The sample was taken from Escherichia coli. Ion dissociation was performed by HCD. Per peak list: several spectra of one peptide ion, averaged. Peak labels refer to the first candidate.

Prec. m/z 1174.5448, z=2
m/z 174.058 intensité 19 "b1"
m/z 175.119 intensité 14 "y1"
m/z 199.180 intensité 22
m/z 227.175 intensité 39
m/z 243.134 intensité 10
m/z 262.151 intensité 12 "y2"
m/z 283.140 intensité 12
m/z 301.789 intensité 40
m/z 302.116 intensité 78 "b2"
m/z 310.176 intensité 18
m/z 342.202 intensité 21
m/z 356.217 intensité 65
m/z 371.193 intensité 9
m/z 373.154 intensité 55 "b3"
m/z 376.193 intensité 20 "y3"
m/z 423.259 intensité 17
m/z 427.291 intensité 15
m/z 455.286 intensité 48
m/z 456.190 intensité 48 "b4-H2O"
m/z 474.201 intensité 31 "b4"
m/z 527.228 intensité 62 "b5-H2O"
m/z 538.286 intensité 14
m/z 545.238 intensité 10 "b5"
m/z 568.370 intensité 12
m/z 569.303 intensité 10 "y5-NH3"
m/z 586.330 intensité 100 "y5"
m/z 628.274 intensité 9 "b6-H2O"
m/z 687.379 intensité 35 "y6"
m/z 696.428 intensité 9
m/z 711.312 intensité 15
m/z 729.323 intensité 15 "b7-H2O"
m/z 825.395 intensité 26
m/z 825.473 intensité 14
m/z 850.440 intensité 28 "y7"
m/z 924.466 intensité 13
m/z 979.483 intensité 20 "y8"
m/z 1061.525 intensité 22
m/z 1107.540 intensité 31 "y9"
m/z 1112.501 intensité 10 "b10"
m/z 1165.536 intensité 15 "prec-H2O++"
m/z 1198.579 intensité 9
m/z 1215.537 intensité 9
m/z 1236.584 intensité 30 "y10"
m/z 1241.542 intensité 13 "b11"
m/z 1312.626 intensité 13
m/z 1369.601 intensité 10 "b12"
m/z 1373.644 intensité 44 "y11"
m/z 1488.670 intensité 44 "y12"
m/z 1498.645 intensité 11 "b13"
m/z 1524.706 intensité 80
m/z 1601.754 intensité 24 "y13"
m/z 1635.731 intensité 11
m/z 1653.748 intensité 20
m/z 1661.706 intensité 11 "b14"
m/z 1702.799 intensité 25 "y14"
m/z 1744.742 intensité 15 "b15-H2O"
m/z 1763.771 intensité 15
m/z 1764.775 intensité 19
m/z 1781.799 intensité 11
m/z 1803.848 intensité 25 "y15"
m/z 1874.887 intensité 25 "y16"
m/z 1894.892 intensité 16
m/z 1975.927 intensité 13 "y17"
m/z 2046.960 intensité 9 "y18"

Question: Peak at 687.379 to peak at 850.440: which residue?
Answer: A gap of 163.061 fits tyrosine (Y), residue mass 163.063.

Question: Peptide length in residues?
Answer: Number of residues: 20.

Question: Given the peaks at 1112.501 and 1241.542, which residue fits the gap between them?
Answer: The match is glutamate (E): gap 129.041, residue mass 129.043.

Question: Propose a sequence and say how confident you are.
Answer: [Acetyl]-MQATATTLDHEQEYTPINSR (confidence 0.99)

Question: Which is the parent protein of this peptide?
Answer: Inner membrane metabolite transport protein YhjE (yhjE, P37643), residues 1 to 20.

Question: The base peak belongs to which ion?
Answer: m/z 586.330 is labelled y5, which refers to the last 5 residues (PINSR), charge 1+.

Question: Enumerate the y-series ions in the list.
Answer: y1, y2, y3, y5, y6, y7, y8, y9, y10, y11, y12, y13, y14, y15, y16, y17 and y18.